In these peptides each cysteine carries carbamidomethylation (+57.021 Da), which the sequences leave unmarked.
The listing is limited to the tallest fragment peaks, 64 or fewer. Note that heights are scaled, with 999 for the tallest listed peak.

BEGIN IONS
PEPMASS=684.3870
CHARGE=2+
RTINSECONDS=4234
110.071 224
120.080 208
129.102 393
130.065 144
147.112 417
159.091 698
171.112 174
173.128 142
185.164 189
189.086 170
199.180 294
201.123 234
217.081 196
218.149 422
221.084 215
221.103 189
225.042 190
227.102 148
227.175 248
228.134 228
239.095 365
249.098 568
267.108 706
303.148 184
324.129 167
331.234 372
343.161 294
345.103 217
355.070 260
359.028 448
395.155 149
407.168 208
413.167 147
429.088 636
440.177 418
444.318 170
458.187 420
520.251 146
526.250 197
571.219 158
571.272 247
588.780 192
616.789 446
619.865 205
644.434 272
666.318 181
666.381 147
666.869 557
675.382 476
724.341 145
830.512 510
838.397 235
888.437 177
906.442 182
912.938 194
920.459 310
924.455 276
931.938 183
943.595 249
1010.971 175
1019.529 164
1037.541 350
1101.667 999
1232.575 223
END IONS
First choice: EHGTLWSLIIAK
How sure: very high
PTMs: none
Error: -1.1 ppm
Explained intensity: 49%
Bond coverage: 10 of 11
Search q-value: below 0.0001
Source protein: E3 ubiquitin-protein ligase listerin (LTN1, O94822)
Precursor neutral mass: 1366.759 Da
Peak annotations:
* 147.112 = y1 +K
* 218.149 = y2 +A
* 331.234 = y3 +I
* 444.318 = y4 +I
* 644.434 = y6 +SL
* 830.512 = y7 +W
* 943.595 = y8 +L
* 1101.667 = y10 +GT
* 619.865 = y11++ +H
* 267.108 = b2 +EH
* 324.129 = b3 +G
* 724.341 = b6 +TLW
* 924.455 = b8 +SL
* 1037.541 = b9 +I
* 129.102 = y1-H2O
* 201.123 = y2-NH3
* 249.098 = b2-H2O
* 407.168 = b4-H2O
* 520.251 = b5-H2O
* 906.442 = b8-H2O
* 1019.529 = b9-H2O
* 675.382 = precursor-H2O++
* 199.180 = int. LI-CO
* 227.175 = int. LI
* 110.071 = Imm-H
* 159.091 = Imm-W

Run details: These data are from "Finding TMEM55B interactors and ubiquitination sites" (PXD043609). The sample is from Homo sapiens. The sample: strain: U2OS; material: cells; genotype: overexpression of TMEM55B-GFP; extract: GFP immunoprecipitation, gel bands. Proteolytic enzyme: trypsin. Peptides were fragmented with HCD and the spectra were recorded on Orbitrap Fusion Lumos.